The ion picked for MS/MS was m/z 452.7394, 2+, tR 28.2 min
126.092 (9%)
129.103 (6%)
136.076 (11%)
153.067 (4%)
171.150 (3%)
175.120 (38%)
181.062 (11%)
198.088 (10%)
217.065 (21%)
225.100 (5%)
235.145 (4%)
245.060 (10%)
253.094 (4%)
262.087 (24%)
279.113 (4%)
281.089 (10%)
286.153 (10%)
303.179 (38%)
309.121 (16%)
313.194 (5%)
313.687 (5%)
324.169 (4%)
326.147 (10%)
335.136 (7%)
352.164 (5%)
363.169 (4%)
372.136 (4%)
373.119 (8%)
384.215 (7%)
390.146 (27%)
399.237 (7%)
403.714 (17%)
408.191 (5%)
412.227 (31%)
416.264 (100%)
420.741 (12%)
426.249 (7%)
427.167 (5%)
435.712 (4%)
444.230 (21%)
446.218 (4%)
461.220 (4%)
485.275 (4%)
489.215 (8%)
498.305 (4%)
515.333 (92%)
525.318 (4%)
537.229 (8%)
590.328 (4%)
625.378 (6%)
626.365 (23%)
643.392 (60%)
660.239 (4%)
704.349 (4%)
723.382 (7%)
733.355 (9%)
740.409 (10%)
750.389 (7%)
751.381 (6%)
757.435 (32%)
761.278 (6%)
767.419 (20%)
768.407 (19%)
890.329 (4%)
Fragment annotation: 175.120 is y1+ +R, 303.179 is y2+ +Q, 416.264 is y3+ +L, 515.333 is y4+ +V, 643.392 is y5+ +Q, 757.435 is y6+ +N, 262.087 is b2+ +M(+15.99)N, 390.146 is b3+ +Q, 489.215 is b4+ +V, 286.153 is y2-NH3+, 399.237 is y3-NH3+, 498.305 is y4-NH3+, 626.365 is y5-NH3+, 313.687 is y5-NH3++, 740.409 is y6-NH3+, 198.088 is b2-CH4SO+, 245.060 is b2-NH3+, 326.147 is b3-CH4SO+, 372.136 is b3-H2O+, 373.119 is b3-NH3+, 461.220 is a4+, 420.741 is p-CH4SO++, 444.230 is p-NH3++
Match: M(+15.99)NQVLQR [very high, 99%]
Formula: C36H65N13O12S
Calculated monoisotopic mass: 903.4596 Da
Precursor mass error: +5.1 ppm
Bond coverage: 6 of 6
Protein match: E3 ubiquitin-protein ligase RNF114 (RNF114, Q9Y508)
Residues: 217-223
Measured neutral mass: 903.464 Da
Order not shown by the fragments: none

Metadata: The specimen is from Homo sapiens. Acquired with HCD fragmentation.